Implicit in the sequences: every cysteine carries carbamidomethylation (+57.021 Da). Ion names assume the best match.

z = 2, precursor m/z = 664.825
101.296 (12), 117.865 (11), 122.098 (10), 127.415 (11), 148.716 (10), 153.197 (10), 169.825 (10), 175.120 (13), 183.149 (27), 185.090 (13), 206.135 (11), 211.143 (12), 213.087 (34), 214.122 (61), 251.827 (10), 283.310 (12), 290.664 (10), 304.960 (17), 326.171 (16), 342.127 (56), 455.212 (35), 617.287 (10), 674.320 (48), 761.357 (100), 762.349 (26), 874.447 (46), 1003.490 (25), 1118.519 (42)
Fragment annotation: 175.120 y1+ | 674.320 y6+ | 761.357 y7+ | 874.447 y8+ | 1003.490 y9+ | 1118.519 y10+ | 211.143 b2+ | 326.171 b3+ | 455.212 b4+ | 183.149 a2+ | 213.087 PD internal
Ranking: {"LPDELSGGEQQR": "99%"}
Explained intensity: 57%
Backbone bonds with an ion: 6 of 11

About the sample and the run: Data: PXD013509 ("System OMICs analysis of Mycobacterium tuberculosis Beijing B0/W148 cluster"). Sample: Mycobacterium tuberculosis. Recorded for this sample: material: cells; medium: Middlebrook 7H9 with OADC; extract: whole-cell lysate, in-gel trypsin digest. The digesting enzyme was trypsin. The measurements were made on Q Exactive.